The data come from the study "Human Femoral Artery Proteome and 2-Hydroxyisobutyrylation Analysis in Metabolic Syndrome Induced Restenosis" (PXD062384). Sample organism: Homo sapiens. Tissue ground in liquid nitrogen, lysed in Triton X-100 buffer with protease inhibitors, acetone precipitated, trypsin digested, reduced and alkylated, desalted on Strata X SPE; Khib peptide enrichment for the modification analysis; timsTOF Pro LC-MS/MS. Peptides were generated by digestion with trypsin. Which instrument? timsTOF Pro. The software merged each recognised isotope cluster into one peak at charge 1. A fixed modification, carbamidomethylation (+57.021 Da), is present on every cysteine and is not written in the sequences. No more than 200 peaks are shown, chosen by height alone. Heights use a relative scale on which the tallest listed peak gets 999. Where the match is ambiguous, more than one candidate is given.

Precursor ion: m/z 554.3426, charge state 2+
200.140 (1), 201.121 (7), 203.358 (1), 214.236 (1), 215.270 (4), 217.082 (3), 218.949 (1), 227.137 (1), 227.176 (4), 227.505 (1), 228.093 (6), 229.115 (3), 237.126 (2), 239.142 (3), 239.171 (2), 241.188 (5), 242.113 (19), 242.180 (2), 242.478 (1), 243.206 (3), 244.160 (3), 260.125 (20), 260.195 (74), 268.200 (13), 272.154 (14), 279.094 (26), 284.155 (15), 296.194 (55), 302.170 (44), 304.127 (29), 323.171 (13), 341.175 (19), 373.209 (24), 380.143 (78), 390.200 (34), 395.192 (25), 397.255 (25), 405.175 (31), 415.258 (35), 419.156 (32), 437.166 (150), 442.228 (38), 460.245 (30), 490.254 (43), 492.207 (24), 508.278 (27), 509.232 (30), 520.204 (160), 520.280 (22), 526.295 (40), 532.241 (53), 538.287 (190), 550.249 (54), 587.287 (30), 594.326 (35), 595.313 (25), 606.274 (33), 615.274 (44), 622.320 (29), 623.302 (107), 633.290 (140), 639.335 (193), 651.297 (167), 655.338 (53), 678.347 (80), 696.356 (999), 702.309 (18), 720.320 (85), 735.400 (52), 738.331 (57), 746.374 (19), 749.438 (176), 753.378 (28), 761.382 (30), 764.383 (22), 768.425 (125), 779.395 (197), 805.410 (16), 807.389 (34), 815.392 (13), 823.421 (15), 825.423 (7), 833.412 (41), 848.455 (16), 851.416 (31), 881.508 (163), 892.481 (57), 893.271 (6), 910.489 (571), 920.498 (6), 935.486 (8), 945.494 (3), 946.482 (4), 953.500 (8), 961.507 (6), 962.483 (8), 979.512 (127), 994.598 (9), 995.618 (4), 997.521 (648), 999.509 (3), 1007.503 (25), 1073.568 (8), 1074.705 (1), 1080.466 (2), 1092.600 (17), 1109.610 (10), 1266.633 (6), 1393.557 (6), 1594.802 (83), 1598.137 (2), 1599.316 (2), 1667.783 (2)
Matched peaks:
| m/z | ion |
|---|---|
| 227.18 | b2 |
| 260.20 | y2 |
| 397.26 | y3 |
| 526.30 | y4 |
| 655.34 | y5 |
| 768.43 | y6 |
| 881.51 | y7 |
| 994.60 | y8 |
Candidate: LIILEEHLK
Confidence: highly likely
Formula: C52H90N12O14
Theoretical neutral mass: 1106.6699 Da
Mass error: +0.6 ppm
Intensity explained: 8%
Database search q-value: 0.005
Termini: one end was not made by the enzyme
Order not fixed by the main ion series: L8-K9